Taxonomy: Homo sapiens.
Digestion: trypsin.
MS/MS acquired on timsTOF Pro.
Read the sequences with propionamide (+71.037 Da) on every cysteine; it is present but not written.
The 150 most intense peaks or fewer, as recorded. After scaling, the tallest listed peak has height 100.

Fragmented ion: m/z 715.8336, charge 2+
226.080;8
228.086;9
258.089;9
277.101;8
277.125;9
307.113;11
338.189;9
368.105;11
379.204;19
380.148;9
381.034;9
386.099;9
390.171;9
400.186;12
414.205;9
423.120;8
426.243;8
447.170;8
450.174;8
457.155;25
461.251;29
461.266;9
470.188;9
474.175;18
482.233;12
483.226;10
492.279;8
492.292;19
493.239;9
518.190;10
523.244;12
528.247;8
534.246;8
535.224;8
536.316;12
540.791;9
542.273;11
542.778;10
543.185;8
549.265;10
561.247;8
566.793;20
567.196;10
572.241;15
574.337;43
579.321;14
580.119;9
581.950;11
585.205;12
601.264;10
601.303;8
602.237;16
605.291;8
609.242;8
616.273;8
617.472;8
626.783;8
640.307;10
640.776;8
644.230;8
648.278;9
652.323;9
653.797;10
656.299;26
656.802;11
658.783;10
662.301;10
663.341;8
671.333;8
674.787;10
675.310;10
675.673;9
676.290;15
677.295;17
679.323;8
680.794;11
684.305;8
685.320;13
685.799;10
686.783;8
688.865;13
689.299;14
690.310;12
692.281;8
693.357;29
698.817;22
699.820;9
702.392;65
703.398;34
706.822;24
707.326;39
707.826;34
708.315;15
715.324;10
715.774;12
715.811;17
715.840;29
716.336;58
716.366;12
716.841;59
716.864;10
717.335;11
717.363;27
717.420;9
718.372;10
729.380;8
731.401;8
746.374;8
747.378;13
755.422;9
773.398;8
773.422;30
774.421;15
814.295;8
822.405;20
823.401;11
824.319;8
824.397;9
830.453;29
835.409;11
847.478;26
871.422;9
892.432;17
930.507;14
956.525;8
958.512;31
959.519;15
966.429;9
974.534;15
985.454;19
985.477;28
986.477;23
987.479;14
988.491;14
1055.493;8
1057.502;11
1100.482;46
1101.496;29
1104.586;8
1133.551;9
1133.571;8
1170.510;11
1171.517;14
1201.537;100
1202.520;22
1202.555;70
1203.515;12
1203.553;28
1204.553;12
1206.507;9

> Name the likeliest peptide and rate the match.
TQTDYENSLTMK (very high)

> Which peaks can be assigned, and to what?
379.20 y(3)
380.15 TDY internal
492.28 y(4)
493.24 y(8)²⁺
579.32 y(5)
601.26 y(10)²⁺
609.24 b(5)
656.30 y(11)-H2O²⁺
656.80 y(11)-H2O²⁺+i
693.36 y(6)
706.82 precursor-H2O²⁺
707.33 precursor-NH3²⁺
707.83 precursor-NH3²⁺+i
822.41 y(7)
823.40 y(7)+i
985.48 y(8)
986.48 y(8)+i
987.48 y(8)+2i
988.49 y(8)+3i
1100.48 y(9)
1201.54 y(10)

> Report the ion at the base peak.
Peak at m/z 1201.537, assigned y(10): the last 10 residues (TDYENSLTMK), charge 1+.

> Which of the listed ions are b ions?
b5.

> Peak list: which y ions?
y3, y4, y5, y6, y7, y8, y9 and y10.

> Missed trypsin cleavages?
None.